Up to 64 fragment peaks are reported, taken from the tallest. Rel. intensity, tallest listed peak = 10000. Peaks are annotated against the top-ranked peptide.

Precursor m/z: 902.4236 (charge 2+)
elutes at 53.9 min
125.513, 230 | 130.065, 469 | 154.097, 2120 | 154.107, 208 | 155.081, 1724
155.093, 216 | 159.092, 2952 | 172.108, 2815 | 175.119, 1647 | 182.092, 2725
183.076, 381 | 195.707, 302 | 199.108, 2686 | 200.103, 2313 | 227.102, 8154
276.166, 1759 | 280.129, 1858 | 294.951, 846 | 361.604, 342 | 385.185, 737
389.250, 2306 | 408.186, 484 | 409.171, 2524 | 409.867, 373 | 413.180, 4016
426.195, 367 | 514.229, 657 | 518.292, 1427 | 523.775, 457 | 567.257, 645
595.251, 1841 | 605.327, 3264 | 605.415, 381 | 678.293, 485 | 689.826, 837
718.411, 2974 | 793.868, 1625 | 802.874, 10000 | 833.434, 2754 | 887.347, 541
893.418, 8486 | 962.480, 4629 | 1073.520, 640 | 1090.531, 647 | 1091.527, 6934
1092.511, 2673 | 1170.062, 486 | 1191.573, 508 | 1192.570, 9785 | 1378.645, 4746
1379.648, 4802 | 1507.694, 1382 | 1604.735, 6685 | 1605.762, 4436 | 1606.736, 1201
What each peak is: 175.119: y1+, 276.166: y2+, 389.250: y3+, 518.292: y4+, 605.327: y5+, 718.411: y6+, 833.434: y7+, 962.480: y8+, 1091.527: y9+, 1192.570: y10+, 1378.645: y11+, 689.826: y11++, 1507.694: y12+, 1604.735: y13+, 802.874: y13++, 200.103: b2+, 426.195: b4+, 1073.520: y9-H2O+, 793.868: y13-H2O++, 182.092: b2-H2O+, 183.076: b2-NH3+, 280.129: b3-NH3+, 408.186: b4-H2O+, 409.171: b4-NH3+, 595.251: b5-NH3+, 172.108: a2+, 893.418: p-H2O++, 199.108: PE-CO internal, 227.102: PE internal, 413.180: PEW internal, 514.229: PEWT internal, 159.092: imm. W, 1379.648: y11+ isotope
Candidates:
- QAPEWTEEDLSQ(+0.98)LTR 0.99
Modifications: deamidation on Q12; Formula: C77H118N20O30; Calculated monoisotopic mass: 1802.8323 Da; Precursor mass error: +0.2 ppm; Explained intensity: 85%; Bonds covered: 13 of 14; Protein match: DnaJ homolog subfamily C member 1 (DNAJC1, Q96KC8); Stretches of unproven order: Q1-A2

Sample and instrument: Organism: Homo sapiens. The digest was prepared with trypsin. MS/MS fragmentation: HCD.